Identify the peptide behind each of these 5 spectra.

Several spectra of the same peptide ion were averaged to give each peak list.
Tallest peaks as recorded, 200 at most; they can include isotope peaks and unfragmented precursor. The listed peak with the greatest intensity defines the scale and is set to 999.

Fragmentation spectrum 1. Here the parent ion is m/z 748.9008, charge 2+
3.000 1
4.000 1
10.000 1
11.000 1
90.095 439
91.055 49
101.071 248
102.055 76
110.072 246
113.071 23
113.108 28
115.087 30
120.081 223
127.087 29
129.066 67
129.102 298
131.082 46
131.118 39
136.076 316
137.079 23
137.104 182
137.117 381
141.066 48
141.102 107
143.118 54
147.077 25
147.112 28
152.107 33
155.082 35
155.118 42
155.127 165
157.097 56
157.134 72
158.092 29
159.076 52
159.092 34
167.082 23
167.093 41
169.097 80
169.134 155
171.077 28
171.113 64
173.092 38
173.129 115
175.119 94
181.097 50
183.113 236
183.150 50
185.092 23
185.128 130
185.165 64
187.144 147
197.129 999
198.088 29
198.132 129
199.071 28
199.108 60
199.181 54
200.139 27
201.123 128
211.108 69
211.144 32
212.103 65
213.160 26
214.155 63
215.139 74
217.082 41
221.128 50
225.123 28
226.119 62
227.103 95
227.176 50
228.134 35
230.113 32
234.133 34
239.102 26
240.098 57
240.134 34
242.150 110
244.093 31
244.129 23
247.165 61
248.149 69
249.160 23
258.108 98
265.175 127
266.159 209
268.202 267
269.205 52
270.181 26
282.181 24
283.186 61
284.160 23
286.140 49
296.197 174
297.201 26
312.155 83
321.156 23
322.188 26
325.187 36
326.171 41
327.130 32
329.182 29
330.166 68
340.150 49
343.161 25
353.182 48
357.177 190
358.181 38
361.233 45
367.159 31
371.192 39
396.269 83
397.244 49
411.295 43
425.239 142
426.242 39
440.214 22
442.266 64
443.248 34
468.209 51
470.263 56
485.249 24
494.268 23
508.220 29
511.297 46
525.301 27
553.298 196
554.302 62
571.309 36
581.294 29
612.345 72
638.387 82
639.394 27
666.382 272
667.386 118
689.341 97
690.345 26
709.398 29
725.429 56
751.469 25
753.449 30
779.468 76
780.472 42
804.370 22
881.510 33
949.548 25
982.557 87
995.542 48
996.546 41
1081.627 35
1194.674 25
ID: GTADAVTQNLDIIR[+10.0083]
Confidence: good
Theoretical neutral mass: 1495.7870 Da | Intensity explained: 7% | Bond coverage: 8 of 13 | Protein match: Glucose-1-phosphate adenylyltransferase (glgC, P0A6V1) | Taxon: Escherichia coli
Peaks accounted for: {"101.071": "imm. Q", "131.082": "a2", "141.066": "b2-H2O", "159.076": "b2", "185.128": "y1", "212.103": "b3-H2O", "230.113": "b3", "327.130": "b4-H2O", "411.295": "y3", "753.449": "y6", "881.510": "y7", "982.557": "y8", "1081.627": "y9"}

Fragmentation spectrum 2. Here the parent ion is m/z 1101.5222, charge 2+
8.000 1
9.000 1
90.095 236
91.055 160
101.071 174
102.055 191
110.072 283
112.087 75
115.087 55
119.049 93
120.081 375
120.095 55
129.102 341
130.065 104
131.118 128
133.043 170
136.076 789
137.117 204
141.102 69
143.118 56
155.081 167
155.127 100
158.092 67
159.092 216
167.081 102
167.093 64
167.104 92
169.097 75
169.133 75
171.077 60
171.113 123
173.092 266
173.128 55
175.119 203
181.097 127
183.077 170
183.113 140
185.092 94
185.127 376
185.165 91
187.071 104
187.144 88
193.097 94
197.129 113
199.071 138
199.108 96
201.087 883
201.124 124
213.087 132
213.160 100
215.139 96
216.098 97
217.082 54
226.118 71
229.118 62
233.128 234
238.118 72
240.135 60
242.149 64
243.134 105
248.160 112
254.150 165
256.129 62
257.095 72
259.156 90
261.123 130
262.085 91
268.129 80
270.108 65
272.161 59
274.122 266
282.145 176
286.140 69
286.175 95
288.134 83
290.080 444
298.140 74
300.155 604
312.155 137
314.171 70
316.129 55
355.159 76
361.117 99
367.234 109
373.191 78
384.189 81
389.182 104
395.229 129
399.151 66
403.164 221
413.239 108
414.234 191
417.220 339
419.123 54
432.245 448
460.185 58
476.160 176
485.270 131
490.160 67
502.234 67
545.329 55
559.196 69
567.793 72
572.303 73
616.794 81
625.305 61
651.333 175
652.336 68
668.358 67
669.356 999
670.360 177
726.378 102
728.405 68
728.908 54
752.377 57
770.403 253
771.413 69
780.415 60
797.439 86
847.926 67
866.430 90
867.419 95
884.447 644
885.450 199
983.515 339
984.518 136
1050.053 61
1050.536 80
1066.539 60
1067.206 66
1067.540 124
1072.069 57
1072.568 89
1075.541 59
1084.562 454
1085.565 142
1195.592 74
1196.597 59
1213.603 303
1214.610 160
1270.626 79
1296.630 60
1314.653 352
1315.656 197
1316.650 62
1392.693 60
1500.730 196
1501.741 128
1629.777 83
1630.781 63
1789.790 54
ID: EAVLC[+57.0215]EWTETVNTPSAQTR[+10.0083]
Confidence: firm
Theoretical neutral mass: 2201.0298 Da | Intensity explained: 57% | Bond coverage: 17 of 18 | Protein match: Nitrite reductase (NADH) large subunit (nirB, P08201) | Taxon: Escherichia coli
Peaks accounted for: {"101.071": "imm. Q", "102.055": "a1", "133.043": "imm. C(cam)", "143.118": "internal AV-CO", "159.092": "imm. W", "167.081": "internal PS-H2O", "171.113": "internal AV", "173.092": "a2", "173.128": "internal TV-CO", "181.097": "internal TP-H2O", "183.077": "b2-H2O", "183.113": "internal TV-H2O", "185.092": "internal PS", "185.127": "y1", "185.165": "internal VL-CO", "199.108": "internal TP", "201.087": "b2", "201.124": "internal TV", "213.160": "internal VL", "216.098": "internal NT", "238.118": "internal PSA-H2O", "256.129": "internal PSA", "262.085": "internal C[+57.0215]E-CO", "268.129": "internal TPS-H2O", "272.161": "a3", "274.122": "internal LC[+57.0215]", "282.145": "b3-H2O", "286.140": "internal TPS", "286.175": "y2", "288.134": "internal WT", "290.080": "internal C[+57.0215]E", "300.155": "b3", "316.129": "internal EW", "373.191": "internal VLC[+57.0215]", "384.189": "internal PSAQ", "395.229": "b4-H2O", "403.164": "internal LC[+57.0215]E", "413.239": "b4", "414.234": "y3", "476.160": "internal C[+57.0215]EW", "485.270": "y4", "502.234": "internal VLC[+57.0215]E", "572.303": "y5", "669.356": "y6", "670.360": "y6+i", "770.403": "y7", "771.413": "y7+i", "866.430": "y8-H2O", "867.419": "y8-NH3", "884.447": "y8", "885.450": "y8+i", "983.515": "y9", "984.518": "y9+i", "1067.540": "y10-NH3", "1084.562": "y10", "1085.565": "y10+i", "1195.592": "y11-H2O", "1196.597": "y11-H2O+i", "1213.603": "y11", "1214.610": "y11+i", "1314.653": "y12", "1315.656": "y12+i", "1316.650": "y12+2i", "1500.730": "y13", "1501.741": "y13+i", "1629.777": "y14", "1630.781": "y14+i", "1789.790": "y15"}

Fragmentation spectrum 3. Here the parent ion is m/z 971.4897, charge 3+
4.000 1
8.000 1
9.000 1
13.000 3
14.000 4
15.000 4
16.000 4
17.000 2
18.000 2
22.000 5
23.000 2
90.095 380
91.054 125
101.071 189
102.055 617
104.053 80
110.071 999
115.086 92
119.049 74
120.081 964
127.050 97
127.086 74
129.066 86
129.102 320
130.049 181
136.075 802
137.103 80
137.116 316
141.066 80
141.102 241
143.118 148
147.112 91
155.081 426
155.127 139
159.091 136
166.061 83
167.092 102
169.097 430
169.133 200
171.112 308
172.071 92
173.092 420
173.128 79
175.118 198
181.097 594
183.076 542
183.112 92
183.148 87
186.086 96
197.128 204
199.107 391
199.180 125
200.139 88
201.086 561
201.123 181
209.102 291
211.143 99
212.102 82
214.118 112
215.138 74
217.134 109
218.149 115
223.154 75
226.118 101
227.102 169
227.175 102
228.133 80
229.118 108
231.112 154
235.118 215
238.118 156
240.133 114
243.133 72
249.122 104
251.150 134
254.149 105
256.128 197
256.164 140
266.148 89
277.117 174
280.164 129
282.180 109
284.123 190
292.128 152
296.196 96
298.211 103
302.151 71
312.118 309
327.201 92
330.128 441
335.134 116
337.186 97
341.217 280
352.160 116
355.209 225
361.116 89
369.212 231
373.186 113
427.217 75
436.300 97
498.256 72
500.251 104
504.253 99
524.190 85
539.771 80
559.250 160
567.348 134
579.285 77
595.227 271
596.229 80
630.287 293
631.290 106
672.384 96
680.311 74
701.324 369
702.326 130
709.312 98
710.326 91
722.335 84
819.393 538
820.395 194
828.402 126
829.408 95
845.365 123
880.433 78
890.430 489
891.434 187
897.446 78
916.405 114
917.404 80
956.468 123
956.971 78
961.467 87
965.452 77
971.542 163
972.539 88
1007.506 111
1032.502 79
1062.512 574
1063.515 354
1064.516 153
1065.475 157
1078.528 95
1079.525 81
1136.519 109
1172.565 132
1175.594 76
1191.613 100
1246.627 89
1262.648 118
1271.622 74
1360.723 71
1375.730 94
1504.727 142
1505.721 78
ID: EAEFPTGIMLQQHAIAIPHC[+57.0215]EAIHAK
Confidence: good
Theoretical neutral mass: 2911.4473 Da | Intensity explained: 37% | Bond coverage: 10 of 25
Peaks accounted for: {"101.071": "imm. Q", "102.055": "a1", "104.053": "imm. M", "110.071": "imm. H", "120.081": "imm. F", "129.102": "y1-H2O", "147.112": "y1", "173.092": "a2", "183.076": "b2-H2O", "200.139": "y2-H2O", "201.086": "b2", "201.123": "y2-NH3", "218.149": "y2", "238.118": "internal PTG-H2O", "256.128": "internal PTG", "256.164": "internal AIA", "282.180": "internal AIP", "298.211": "internal IAI", "302.151": "internal GIM", "312.118": "b3-H2O", "330.128": "b3", "355.209": "y3", "361.116": "internal C[+57.0215]EA", "369.212": "internal PTGI", "373.186": "internal MLQ", "500.251": "internal PTGIM", "524.190": "internal PHC[+57.0215]E", "595.227": "internal PHC[+57.0215]EA", "596.229": "internal PHC[+57.0215]EA+i", "828.402": "y7", "829.408": "y7+i", "965.452": "y8", "1062.512": "y9", "1063.515": "y9+i", "1064.516": "y9+2i", "1175.594": "y10", "1246.627": "y11"}

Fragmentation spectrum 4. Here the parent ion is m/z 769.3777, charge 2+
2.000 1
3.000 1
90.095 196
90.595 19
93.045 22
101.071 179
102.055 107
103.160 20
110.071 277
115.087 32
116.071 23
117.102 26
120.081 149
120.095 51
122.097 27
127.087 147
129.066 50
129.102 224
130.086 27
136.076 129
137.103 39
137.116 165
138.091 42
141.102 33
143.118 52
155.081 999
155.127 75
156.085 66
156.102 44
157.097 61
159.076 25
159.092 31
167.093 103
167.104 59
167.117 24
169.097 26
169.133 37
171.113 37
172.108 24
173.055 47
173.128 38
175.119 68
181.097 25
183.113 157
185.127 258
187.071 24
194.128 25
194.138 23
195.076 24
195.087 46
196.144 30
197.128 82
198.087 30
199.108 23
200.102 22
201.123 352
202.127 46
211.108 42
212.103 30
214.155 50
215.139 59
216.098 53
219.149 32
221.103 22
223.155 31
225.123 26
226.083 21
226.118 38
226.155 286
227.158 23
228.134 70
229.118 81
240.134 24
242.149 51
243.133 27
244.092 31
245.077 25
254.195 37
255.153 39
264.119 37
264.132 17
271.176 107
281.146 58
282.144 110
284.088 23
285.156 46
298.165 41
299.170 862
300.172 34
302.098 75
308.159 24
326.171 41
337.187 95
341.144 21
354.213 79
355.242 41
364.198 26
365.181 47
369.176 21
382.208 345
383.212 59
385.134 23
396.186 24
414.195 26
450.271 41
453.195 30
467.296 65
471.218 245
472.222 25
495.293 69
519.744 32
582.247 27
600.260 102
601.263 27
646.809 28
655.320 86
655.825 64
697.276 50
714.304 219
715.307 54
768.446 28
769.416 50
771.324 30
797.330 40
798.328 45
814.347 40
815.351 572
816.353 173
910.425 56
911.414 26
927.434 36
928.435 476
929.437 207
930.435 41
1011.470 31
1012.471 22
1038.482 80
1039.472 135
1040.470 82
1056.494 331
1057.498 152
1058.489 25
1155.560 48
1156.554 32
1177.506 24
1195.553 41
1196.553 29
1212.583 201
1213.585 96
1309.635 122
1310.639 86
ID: EVPGVQLTNEGDNR[+10.0083]
Confidence: firm
Theoretical neutral mass: 1536.7408 Da | Intensity explained: 70% | Bond coverage: 12 of 13 | Protein match: Colicin I receptor (cirA, P17315) | Taxon: Escherichia coli
Peaks accounted for: {"101.071": "imm. Q", "102.055": "a1", "127.087": "internal PG-CO", "129.102": "internal GV-CO", "155.081": "internal PG", "156.085": "internal PG+i", "157.097": "internal GV", "159.076": "internal EG-CO", "167.117": "y1-H2O", "169.133": "internal VP-CO", "173.055": "internal GD", "185.127": "y1", "187.071": "internal EG", "197.128": "internal VP", "198.087": "internal TN-H2O", "201.123": "a2", "202.127": "a2+i", "211.108": "b2-H2O", "214.155": "internal QL-CO", "215.139": "internal LT", "216.098": "internal TN", "226.083": "internal NE-H2O", "228.134": "internal VQ", "229.118": "b2", "242.149": "internal QL", "244.092": "internal NE", "282.144": "y2-NH3", "284.088": "internal EGD-H2O", "285.156": "internal GVQ", "299.170": "y2", "300.172": "y2+i", "302.098": "internal EGD", "308.159": "b3-H2O", "326.171": "b3", "365.181": "b4-H2O", "382.208": "internal PGVQ", "383.212": "internal PGVQ+i", "396.186": "y3-H2O", "414.195": "y3", "471.218": "y4", "472.222": "y4+i", "495.293": "internal PGVQL", "519.744": "y9-H2O²⁺", "582.247": "y5-H2O", "600.260": "y5", "601.263": "y5+i", "646.809": "y12-NH3²⁺", "655.320": "y12²⁺", "655.825": "y12²⁺+i", "697.276": "y6-NH3", "714.304": "y6", "715.307": "y6+i", "798.328": "y7-NH3", "815.351": "y7", "816.353": "y7+i", "910.425": "y8-H2O", "911.414": "y8-NH3", "928.435": "y8", "929.437": "y8+i", "930.435": "y8+2i", "1038.482": "y9-H2O", "1039.472": "y9-NH3", "1040.470": "y9-NH3+i", "1056.494": "y9", "1057.498": "y9+i", "1058.489": "y9+2i", "1155.560": "y10", "1156.554": "y10+i", "1195.553": "y11-NH3", "1196.553": "y11-NH3+i", "1212.583": "y11", "1213.585": "y11+i", "1309.635": "y12", "1310.639": "y12+i"}

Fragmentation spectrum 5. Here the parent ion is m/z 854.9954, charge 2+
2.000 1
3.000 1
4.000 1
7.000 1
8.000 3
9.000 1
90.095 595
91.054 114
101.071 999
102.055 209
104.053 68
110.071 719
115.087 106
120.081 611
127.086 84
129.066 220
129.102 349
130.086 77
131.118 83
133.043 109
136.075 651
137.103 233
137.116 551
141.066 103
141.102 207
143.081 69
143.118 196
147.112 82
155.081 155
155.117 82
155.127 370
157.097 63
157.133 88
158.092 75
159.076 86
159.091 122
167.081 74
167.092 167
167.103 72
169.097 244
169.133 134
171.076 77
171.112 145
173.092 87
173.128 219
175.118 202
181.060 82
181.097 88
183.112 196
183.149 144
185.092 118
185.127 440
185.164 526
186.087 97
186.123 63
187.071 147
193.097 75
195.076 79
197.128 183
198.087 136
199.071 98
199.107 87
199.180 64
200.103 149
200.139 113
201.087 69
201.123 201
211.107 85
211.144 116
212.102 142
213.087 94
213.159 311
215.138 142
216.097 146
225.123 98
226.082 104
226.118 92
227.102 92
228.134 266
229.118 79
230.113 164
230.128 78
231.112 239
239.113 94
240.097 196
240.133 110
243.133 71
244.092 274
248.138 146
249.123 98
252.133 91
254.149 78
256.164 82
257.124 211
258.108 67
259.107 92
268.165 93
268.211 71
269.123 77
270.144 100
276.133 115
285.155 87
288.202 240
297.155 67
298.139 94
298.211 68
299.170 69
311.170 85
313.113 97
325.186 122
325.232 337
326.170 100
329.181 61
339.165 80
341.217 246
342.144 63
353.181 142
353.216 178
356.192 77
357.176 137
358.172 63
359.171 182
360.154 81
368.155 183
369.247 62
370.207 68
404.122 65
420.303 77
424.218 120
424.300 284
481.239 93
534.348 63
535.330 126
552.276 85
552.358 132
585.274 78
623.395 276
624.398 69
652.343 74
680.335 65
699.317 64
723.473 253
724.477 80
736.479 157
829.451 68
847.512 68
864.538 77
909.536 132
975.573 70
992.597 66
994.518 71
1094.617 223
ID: VLQFTQQQLAQVGIK[+8.0142]
Confidence: firm
Theoretical neutral mass: 1707.9763 Da | Intensity explained: 24% | Bond coverage: 11 of 14 | Protein match: Glutathione-binding protein GsiB (gsiB, P75797) | Taxon: Escherichia coli
Peaks accounted for: {"101.071": "imm. Q", "120.081": "imm. F", "137.116": "y1-H2O", "155.127": "y1", "185.164": "a2", "213.159": "b2", "268.211": "y2", "325.232": "y3", "341.217": "b3", "424.300": "y4", "535.330": "y5-NH3", "552.358": "y5", "623.395": "y6", "624.398": "y6+i", "736.479": "y7", "847.512": "y8-NH3", "864.538": "y8", "975.573": "y9-NH3", "992.597": "y9"}

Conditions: The sample was sourced from Escherichia coli. Fragmentation was carried out by HCD.